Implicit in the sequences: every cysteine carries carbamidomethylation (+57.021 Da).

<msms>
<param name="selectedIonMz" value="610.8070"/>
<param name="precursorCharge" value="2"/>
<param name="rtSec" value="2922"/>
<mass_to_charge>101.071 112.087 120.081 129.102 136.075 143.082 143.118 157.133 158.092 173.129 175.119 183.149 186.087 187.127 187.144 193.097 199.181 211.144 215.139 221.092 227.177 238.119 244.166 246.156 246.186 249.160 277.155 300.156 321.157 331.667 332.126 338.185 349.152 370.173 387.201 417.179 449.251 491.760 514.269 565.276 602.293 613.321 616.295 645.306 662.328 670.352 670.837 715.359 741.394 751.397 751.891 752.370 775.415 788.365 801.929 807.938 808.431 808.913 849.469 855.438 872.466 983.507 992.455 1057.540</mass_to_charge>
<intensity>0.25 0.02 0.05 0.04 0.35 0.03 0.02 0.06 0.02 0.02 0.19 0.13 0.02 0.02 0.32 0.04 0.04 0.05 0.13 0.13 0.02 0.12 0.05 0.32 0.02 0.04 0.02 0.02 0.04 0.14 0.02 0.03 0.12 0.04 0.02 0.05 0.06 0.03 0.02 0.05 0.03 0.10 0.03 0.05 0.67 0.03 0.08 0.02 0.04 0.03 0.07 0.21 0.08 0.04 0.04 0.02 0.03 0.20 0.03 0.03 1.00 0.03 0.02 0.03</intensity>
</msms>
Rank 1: YGQPLPGFDAR, 99%
Mods: none; Molecular formula: C56H81N15O16; Monoisotopic mass: 1219.5986 Da; Backbone bonds with an ion: 8 of 10; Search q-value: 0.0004; Species: Zalophus californianus; Stretches of unproven order: G7-D9
What each peak is: 872.466 (y8), 662.328 (y6), 136.075 (imm. Y), 246.156 (y2), 101.071 (imm. Q), 175.119 (y1), 331.667 (y6(2+)), 183.149 (int PL-CO), 221.092 (b2), 349.152 (b3), 775.415 (y7), 645.306 (y6-NH3), 211.144 (int PL), 565.276 (y5), 417.179 (int PGFD), 120.081 (imm. F), 321.157 (a3), 193.097 (a2), 491.760 (y9-H2O(2+)), 855.438 (y8-NH3), 602.293 (prec-NH3(2+)), 1057.540 (y10), 983.507 (y9-NH3), 186.087 (int GQ), 332.126 (b3-NH3), 158.092 (y1-NH3), 112.087 (imm. R-NH3)

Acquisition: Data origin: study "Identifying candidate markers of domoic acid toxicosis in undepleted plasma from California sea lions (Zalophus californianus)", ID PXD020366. Species of origin: Zalophus californianus. Re-analysis of undepleted plasma from California sea lions with or without chronic domoic acid toxicosis, to find candidate protein markers of the disease. 31 plasma samples (14 with toxicosis, 17 without) were analysed in randomized order by label-free shotgun proteomics, with a pooled sample as technical replicate. Digested with trypsin. What were the spectra measured on? Orbitrap Fusion Lumos.